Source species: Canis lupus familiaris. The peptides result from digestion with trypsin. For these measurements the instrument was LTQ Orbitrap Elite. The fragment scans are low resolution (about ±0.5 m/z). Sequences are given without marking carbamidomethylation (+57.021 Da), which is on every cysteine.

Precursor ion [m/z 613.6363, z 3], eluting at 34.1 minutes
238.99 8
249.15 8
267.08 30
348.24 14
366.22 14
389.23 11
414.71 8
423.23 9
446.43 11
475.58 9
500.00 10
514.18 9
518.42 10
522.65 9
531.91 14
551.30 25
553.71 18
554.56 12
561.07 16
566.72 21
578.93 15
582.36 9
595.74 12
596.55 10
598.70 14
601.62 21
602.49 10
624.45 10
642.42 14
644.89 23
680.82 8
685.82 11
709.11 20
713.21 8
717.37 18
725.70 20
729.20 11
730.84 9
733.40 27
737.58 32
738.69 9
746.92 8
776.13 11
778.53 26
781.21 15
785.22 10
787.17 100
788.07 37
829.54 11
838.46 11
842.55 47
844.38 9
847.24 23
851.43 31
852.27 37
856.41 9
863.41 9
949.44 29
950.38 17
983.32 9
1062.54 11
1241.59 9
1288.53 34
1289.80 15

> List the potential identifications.
- HEVGKPEISENTEGANK (99%)

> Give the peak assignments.
- y4, 389.23
- y7, 733.40
- y9, 949.44
- y10, 1062.54
- y10++, 531.91
- y12, 1288.53
- y12++, 644.89
- y13++, 709.11
- y14++, 737.58
- y15++, 787.17
- y16++, 851.43
- b2, 267.08
- b3, 366.22
- b4, 423.23
- b5, 551.30
- b10++, 553.71
- b16++, 847.24
- y16-H2O++, 842.55
- b2-H2O, 249.15
- y9 13C, 950.38

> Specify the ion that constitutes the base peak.
You are looking at y15++ at m/z 787.17, which corresponds to the last 15 residues (VGKPEISENTEGANK), charge 2+.

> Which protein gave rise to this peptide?
LIM domain and actin binding 1 (LIMA1, A0A8C0PHB9), residues 170 to 186.

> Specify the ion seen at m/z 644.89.
m/z 644.89 is assigned as y12++, that is, the last 12 residues (PEISENTEGANK), charge 2+.

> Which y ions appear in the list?
y4, y7, y9, y10, y12, y13, y14, y15 and y16.